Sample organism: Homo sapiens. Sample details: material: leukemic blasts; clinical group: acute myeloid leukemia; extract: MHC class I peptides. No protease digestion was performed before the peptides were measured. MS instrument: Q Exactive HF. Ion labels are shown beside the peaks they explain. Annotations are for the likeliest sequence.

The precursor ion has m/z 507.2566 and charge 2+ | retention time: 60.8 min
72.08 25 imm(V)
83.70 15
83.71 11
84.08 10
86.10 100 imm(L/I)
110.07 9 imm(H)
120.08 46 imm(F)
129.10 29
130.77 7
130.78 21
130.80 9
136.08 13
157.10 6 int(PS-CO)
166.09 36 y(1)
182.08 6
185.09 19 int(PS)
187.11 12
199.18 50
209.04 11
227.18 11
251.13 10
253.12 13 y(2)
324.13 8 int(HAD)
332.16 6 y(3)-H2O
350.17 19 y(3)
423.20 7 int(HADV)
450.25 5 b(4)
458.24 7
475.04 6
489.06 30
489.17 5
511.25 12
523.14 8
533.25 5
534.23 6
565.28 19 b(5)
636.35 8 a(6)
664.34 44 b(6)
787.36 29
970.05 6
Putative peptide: IQHADVPSF, 0.99
Molecular formula: C46H68N12O14; Calculated monoisotopic mass: 1012.4978 Da; Explained intensity: 53%; Bond coverage: 5 of 8; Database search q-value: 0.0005; Order taken from the database: I1-A4